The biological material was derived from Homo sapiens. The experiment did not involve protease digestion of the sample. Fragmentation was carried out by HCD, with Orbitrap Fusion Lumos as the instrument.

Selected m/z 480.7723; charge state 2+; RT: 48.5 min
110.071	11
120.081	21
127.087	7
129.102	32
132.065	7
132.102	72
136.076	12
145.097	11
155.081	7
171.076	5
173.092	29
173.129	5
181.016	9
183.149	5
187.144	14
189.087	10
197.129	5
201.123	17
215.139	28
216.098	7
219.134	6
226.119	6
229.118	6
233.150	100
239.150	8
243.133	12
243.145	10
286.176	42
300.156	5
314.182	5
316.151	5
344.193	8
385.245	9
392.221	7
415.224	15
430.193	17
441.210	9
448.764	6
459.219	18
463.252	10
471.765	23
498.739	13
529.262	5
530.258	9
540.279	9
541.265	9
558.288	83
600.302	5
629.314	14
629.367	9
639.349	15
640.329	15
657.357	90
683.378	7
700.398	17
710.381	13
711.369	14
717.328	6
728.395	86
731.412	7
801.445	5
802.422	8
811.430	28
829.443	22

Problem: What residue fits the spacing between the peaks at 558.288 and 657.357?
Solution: The residue matching the gap of 99.069 is valine (V), residue mass 99.068.

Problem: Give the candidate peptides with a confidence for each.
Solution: KNTDVVATL
Probability correct: 0.99
Alternatives: none

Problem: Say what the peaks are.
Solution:
132.102,y1
145.097,int. AT-CO
155.081,int. AT-H2O
173.092,int. AT
215.139,y2-H2O
216.098,int. NT
226.119,b2-NH3
233.150,y2
243.145,b2
286.176,y3-H2O
316.151,int. TDV
344.193,b3
385.245,y4-H2O
415.224,b8^2
430.193,int. NTDV
441.210,b4-H2O
459.219,b4
471.765,parent-H2O^2
540.279,b5-H2O
541.265,b5-NH3
558.288,b5
639.349,b6-H2O
640.329,b6-NH3
657.357,b6
700.398,a7
710.381,b7-H2O
711.369,b7-NH3
728.395,b7
801.445,a8
811.430,b8-H2O
829.443,b8

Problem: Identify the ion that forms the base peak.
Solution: The peak at m/z 233.150 comes from y2, that is, the last 2 residues (TL), charge 1+.